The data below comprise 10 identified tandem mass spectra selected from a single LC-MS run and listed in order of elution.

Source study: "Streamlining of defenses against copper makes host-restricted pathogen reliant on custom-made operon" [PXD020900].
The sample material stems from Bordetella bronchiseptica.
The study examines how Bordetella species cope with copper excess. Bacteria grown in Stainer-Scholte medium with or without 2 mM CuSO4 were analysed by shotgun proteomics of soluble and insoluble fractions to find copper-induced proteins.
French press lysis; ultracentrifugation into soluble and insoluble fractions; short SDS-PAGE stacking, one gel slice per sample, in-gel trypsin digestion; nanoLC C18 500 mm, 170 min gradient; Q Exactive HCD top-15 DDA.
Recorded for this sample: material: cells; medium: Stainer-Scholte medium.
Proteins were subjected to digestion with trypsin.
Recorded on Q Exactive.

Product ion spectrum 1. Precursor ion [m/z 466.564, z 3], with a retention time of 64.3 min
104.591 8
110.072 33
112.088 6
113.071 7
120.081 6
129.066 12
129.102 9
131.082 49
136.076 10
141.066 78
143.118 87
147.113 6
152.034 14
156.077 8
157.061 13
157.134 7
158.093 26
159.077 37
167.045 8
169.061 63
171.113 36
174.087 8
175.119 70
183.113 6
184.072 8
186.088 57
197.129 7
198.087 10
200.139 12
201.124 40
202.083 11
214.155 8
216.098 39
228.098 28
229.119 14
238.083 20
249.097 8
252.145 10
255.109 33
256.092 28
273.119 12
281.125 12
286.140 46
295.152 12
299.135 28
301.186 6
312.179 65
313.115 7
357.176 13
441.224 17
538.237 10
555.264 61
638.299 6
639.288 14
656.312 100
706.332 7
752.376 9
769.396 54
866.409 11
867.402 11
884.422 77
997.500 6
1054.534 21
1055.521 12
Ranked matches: {"ANSAGLDLTNEHR": 0.99}
Fragment annotation:
y1	175.119
y2	312.179
y3	441.224
y4	555.264
y5	656.312
y6	769.396
y7	884.422
y8	997.500
y9	1054.534
b2	186.088
b3	273.119
y2-NH3	295.152
y4-NH3	538.237
y5-H2O	638.299
y5-NH3	639.288
y6-NH3	752.376
y7-H2O	866.409
y7-NH3	867.402
b2-NH3	169.061
b3-H2O	255.109
b3-NH3	256.092
a2	158.093
AG internal	129.066
SA-CO internal	131.082
SA-H2O internal	141.066
GL-CO internal	143.118
SA internal	159.077
GL internal	171.113
NS-CO internal	174.087
NS-H2O internal	184.072
TN-H2O internal	198.087
LD-CO internal	201.124
NS internal	202.083
TN internal	216.098
LD internal	229.119
GLD internal	286.140
AGLD internal	357.176
imm(H)	110.072
imm(R-NH3)	112.088

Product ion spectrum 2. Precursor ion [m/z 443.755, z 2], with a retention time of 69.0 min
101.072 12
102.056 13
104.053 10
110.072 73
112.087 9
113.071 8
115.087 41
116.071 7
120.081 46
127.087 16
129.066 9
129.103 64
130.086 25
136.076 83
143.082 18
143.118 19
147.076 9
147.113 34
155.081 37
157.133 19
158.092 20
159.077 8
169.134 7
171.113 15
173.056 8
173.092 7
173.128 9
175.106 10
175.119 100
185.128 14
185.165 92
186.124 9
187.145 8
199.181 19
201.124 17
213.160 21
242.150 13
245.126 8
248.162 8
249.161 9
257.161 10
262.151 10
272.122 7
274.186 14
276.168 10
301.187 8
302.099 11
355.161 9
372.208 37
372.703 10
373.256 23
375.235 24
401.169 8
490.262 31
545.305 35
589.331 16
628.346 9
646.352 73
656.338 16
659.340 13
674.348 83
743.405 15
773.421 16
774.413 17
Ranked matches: {"LVEGDVVR": 0.99}
Fragment annotation:
y1	175.119
y2	274.186
y3	373.256
y5	545.305
y6	674.348
y7	773.421
b2	213.160
y1-NH3	158.092
y2-NH3	257.161
y6-H2O	656.338
a2	185.165
GDV internal	272.122
EGD internal	302.099
VEGD internal	401.169
imm(E)	102.056
imm(R-NH3)	112.087

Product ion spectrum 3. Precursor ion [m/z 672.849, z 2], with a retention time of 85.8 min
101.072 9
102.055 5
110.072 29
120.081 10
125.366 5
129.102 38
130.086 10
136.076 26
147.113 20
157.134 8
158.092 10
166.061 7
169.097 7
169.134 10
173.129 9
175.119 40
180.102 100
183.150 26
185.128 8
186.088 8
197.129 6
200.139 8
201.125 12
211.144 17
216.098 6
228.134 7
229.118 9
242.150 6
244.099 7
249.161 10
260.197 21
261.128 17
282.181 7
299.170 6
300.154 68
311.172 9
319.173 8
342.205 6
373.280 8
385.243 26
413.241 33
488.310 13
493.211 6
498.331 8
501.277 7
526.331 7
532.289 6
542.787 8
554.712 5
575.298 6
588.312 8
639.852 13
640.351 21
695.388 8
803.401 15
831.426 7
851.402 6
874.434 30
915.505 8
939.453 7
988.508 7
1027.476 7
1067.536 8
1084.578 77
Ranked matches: {"LM[Oxidation]PLANTSASPAR": 0.99}
Fragment annotation:
y1	175.119
y5	501.277
y6	588.312
y8	803.401
y9	874.434
y11	1084.578
y11++	542.787
b2	261.128
y1-NH3	158.092
y11-NH3	1067.536
b2-CH4SO	197.129
PLA internal	282.181
LAN internal	299.170

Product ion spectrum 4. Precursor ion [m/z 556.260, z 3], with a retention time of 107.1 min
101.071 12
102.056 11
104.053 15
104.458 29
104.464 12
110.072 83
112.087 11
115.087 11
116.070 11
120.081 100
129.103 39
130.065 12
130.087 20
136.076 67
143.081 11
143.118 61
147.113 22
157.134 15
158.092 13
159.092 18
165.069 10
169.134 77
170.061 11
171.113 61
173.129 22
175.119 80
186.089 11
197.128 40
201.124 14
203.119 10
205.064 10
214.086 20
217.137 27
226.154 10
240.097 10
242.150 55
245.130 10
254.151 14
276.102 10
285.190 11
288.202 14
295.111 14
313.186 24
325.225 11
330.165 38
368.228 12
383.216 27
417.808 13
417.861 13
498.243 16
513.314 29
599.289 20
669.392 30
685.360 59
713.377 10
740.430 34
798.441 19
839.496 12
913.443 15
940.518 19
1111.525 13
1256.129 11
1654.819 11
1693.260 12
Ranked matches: {"LMFM[Oxidation]QSSGGLTDAHR": 0.90}
Fragment annotation:
y1	175.119
y3	383.216
y4	498.243
y5	599.289
y9	913.443
b2	245.130
y1-NH3	158.092
y11-NH3	1111.525
a2	217.137
LTD internal	330.165
imm(Q)	101.071
imm(M)	104.053
imm(H)	110.072
imm(R-NH3)	112.087
imm(F)	120.081

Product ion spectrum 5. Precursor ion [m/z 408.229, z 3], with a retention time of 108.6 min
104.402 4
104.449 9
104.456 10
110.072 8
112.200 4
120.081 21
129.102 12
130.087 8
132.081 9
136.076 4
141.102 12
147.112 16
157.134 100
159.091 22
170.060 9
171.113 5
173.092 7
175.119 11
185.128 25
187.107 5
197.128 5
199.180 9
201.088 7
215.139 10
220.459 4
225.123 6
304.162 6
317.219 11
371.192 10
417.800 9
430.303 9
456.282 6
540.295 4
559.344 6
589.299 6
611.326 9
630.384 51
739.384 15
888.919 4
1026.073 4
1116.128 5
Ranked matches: {"LALWQAEHVR": 0.99}
Fragment annotation:
y1	175.119
y5	611.326
y6	739.384
b2	185.128
a2	157.134
imm(H)	110.072
imm(W)	159.091

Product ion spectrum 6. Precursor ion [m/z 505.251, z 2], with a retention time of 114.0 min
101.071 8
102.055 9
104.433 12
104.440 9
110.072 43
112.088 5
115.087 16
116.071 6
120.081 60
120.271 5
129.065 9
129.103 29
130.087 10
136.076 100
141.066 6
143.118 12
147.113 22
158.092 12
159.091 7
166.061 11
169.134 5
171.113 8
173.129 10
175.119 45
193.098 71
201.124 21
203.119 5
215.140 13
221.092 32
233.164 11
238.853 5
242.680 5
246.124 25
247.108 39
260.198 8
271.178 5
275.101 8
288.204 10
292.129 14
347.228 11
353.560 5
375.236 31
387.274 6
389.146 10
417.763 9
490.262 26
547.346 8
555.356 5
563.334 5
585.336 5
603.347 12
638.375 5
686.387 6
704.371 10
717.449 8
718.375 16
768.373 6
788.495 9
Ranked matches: {"QYDLDSLR": 0.99}
Fragment annotation:
y1	175.119
y2	288.204
y3	375.236
y4	490.262
y5	603.347
y6	718.375
b2	292.129
y1-NH3	158.092
y2-NH3	271.178
y5-H2O	585.336
b2-NH3	275.101
b3-H2O	389.146
a1	101.071
imm(R-NH3)	112.088
imm(Y)	136.076

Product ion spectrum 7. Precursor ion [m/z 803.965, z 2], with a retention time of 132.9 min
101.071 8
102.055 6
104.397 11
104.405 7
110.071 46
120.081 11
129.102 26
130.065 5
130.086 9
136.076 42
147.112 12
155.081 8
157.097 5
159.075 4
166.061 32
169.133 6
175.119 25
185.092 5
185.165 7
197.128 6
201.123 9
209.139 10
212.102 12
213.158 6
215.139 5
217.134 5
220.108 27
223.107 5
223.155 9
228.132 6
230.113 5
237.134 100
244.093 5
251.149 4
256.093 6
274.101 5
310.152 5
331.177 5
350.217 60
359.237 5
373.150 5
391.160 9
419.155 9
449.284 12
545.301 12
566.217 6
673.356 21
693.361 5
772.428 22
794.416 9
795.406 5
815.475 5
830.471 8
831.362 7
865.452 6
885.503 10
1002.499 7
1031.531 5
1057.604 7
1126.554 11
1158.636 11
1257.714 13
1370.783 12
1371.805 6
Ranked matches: {"VHIVTGAVSAAQNIVK": 0.90}
Fragment annotation:
y1	147.112
y8	830.471
y11	1057.604
y12	1158.636
y13	1257.714
y14	1370.783
b2	237.134
b3	350.217
b4	449.284
y1-H2O	129.102
y1-NH3	130.086
a2	209.139
TGA-H2O internal	212.102
GAV internal	228.132
TGA internal	230.113
imm(Q)	101.071
imm(H)	110.071

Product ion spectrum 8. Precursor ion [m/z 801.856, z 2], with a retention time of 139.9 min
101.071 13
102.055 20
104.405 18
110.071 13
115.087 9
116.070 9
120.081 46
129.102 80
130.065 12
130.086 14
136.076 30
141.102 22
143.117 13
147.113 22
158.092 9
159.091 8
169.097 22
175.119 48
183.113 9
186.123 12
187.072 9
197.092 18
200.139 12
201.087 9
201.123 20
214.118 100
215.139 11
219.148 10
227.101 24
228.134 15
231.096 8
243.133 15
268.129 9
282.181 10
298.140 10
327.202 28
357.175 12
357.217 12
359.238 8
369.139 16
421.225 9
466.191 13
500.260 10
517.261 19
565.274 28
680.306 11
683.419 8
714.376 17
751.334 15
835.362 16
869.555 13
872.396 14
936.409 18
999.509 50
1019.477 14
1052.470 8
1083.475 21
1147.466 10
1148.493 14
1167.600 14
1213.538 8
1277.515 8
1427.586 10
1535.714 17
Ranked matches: {"VNLEFTDM[Oxidation]TDVM[Oxidation]R": 0.90}
Fragment annotation:
y1	175.119
y3	421.225
y9	1147.466
b2	214.118
b3	327.202
y1-NH3	158.092
y7-CH4SO	835.362
y8-CH4SO	936.409
y9-CH4SO	1083.475
b2-NH3	197.092
a2	186.123
NLE internal	357.175
imm(E)	102.055
imm(F)	120.081

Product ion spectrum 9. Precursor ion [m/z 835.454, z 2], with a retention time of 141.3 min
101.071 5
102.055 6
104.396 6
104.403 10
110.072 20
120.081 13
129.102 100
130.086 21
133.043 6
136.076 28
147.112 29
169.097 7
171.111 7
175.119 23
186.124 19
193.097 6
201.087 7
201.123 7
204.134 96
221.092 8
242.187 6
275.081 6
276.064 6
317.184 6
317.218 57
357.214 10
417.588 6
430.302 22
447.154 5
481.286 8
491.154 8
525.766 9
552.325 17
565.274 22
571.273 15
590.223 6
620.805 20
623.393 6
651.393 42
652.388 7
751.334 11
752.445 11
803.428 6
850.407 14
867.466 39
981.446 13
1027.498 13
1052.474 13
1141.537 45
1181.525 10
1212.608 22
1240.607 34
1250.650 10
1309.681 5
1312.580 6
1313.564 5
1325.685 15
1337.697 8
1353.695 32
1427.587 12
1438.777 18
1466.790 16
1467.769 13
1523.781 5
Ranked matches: {"RGGPLAVTDC[Carbamidomethyl]NVLLGK": 0.99}
Fragment annotation:
y1	147.112
y2	204.134
y3	317.218
y4	430.302
b5	481.286
b6	552.325
b7	651.393
b8	752.445
b9	867.466
b10	1027.498
b11	1141.537
b11++	571.273
b12	1240.607
b12++	620.805
b13	1353.695
y1-H2O	129.102
y1-NH3	130.086
y2-H2O	186.124
y14-H2O	1438.777
a7	623.393
a12	1212.608
AV internal	171.111
VT internal	201.123
C[Carbamidomethyl]N internal	275.081
DC[Carbamidomethyl] internal	276.064
TDC[Carbamidomethyl]N internal	491.154
imm(C(cam))	133.043
Looks chimeric with: LKDMEAMVADGGFER/2 at m/z 834.89, with y1 175.119, b2 242.187, b3 357.214, y5 565.274, y7 751.334, y8 850.407, y9 981.446, y10 1052.474, y11 1181.525, y13 1427.587

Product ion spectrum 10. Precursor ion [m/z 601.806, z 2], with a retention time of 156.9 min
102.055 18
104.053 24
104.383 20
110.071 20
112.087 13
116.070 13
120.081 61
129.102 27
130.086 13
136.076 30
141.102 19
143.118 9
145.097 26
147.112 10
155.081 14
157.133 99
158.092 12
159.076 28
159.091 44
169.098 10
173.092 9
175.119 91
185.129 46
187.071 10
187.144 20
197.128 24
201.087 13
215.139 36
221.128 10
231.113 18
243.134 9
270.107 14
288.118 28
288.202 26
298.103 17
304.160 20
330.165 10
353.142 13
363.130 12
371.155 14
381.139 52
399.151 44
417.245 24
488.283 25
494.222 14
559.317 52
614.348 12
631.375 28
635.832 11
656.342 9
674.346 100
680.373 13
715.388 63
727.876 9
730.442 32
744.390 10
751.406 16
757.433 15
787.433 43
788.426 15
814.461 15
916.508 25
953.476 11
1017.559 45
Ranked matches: {"QDATLDAAIER": 0.99}
Fragment annotation:
y1	175.119
y2	304.160
y3	417.245
y4	488.283
y5	559.317
y6	674.346
y7	787.433
y1-NH3	158.092
y6-H2O	656.342
b3-NH3	298.103
b4-NH3	399.151
DAT-H2O internal	270.107
DAT internal	288.118
TLD internal	330.165
imm(E)	102.055
imm(R-NH3)	112.087
Looks chimeric with: AITGEVTLELR/2 at m/z 601.34, with b2 185.129, y2 288.202, y5 631.375, y6 730.442, y8 916.508, y9 1017.559